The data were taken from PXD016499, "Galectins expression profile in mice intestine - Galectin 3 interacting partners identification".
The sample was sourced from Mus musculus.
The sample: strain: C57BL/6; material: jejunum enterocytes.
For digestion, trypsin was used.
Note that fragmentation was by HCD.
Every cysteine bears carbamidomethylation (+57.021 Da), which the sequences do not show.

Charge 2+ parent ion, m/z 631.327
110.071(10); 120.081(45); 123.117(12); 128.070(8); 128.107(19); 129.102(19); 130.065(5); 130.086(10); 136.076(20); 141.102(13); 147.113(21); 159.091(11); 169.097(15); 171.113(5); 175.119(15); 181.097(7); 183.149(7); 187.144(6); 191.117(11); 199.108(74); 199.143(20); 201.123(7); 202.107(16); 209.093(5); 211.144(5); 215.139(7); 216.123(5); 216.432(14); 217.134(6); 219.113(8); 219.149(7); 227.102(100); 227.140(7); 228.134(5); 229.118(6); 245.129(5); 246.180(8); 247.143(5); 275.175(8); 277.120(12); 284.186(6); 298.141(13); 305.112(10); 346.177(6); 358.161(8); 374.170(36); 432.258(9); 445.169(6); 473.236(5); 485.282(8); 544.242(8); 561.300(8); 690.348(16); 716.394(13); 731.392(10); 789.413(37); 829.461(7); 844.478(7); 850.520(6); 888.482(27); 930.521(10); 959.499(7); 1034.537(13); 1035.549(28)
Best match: (+26)-EAFVVEEWVK
P(correct): 90%
Modifications: an acetaldehyde adduct on the N-terminus
Calculated mass: 1260.6390 Da
Backbone bonds with an ion: 8 of 9
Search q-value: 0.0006
Protein match: Coatomer subunit beta' (Copb2, O55029)
Organism: Mus musculus
Stretches of unproven order: E1-A2
Peak identities: immonium F (120.081), a_1 (128.070), y_1-H2O (129.102), y_1-NH3 (130.086), y_1 (147.113), immonium W (159.091), internal AF-CO (191.117), a_2 (199.108), internal VV (199.143), internal VE-CO (201.123), b_2-H2O (209.093), internal AF (219.113), internal FV-CO (219.149), b_2 (227.102), internal VE (229.118), y_2 (246.180), internal FV (247.143), a_3 (346.177), internal VEE (358.161), b_3 (374.170), y_3 (432.258), internal EEW (445.169), b_4 (473.236), internal VEEW (544.242), y_4 (561.300), y_5 (690.348), y_6 (789.413), y_7 (888.482), y_8 (1035.549)